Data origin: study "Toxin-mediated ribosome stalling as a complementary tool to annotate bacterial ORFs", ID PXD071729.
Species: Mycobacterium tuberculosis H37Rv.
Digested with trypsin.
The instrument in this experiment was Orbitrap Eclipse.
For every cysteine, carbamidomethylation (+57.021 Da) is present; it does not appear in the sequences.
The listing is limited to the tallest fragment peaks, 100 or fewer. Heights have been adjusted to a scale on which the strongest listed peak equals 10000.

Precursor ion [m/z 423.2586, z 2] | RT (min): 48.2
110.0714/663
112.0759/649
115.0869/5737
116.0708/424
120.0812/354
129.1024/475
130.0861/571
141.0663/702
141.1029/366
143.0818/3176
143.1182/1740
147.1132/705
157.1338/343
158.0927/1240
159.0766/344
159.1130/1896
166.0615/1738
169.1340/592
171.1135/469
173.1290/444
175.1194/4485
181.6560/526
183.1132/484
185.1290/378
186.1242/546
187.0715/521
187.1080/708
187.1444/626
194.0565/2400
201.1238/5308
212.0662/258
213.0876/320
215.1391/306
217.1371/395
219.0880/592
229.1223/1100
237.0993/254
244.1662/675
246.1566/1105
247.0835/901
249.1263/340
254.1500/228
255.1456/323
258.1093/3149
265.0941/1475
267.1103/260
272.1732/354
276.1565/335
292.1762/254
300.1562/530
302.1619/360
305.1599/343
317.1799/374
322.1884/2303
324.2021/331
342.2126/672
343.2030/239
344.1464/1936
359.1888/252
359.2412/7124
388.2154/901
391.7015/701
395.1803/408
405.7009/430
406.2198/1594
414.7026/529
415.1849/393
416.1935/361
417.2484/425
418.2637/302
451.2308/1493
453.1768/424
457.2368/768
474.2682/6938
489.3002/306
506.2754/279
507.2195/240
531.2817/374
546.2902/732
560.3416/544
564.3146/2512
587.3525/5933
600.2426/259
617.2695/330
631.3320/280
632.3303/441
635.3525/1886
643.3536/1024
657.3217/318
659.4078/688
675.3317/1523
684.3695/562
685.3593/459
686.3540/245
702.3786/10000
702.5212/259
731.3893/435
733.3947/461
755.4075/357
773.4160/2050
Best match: SVVAALGTK (0.90)
Molecular formula: C37H68N10O12; From protein: Peptidyl-tRNA hydrolase (pth, P9WHN7); Protein positions: 120-128; Species: Mycobacterium tuberculosis; Observed mass: 844.503 Da
Peak assignments: y1 +K = 147.1132, y4 +LGT = 418.2637, y5 +A = 489.3002, y6 +A = 560.3416, y7 +V = 659.4078, b2 +SV = 187.1080, y1-H2O = 129.1024, y1-NH3 = 130.0861, y4-NH3++ = 201.1238, a2 = 159.1130
Likely also present: AADLDLAR, charge 2, m/z 422.73; its peaks: b2 = 143.0818, y1 = 175.1194, y2 = 246.1566, b3 = 258.1093, y3 = 359.2412, y4 = 474.2682, y5 = 587.3525, y6 = 702.3786, y7 = 773.4160